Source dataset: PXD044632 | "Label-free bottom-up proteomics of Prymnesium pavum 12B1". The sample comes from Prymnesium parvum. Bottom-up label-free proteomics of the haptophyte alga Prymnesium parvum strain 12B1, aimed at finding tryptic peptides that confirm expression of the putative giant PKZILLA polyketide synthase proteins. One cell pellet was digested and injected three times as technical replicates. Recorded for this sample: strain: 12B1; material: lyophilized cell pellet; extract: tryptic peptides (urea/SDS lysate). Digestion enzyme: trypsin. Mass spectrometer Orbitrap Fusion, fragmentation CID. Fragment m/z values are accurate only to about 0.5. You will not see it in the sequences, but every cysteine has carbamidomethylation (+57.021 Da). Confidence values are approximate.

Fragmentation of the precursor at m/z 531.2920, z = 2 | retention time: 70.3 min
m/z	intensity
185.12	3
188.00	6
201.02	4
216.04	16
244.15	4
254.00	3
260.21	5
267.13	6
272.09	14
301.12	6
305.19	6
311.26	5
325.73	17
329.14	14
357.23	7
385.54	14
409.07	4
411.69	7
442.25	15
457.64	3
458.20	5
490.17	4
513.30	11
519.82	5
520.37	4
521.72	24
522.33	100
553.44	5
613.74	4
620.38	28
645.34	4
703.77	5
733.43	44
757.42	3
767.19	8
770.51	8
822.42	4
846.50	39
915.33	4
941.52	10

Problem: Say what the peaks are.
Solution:
- y3, 305.19
- y5++, 267.13
- y6, 620.38
- y7, 733.43
- y8, 846.50
- b2, 216.04
- b3, 329.14
- b4, 442.25
- b7, 757.42
- b3-H2O, 311.26
- a3, 301.12
- precursor-H2O++, 522.33

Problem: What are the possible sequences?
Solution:
- NTLLSDISAK [firm, 99%]

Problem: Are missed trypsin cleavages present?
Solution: No missed cleavages.

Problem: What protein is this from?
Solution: Eukaryotic translation initiation factor 3 subunit A (AB1Y20_015703, A0AB34JZA6), residues 373 to 382.

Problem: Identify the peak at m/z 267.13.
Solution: What appears at m/z 267.13 is y5++, namely the last 5 residues (DISAK), charge 2+.

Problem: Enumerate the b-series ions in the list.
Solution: b2, b3, b4 and b7.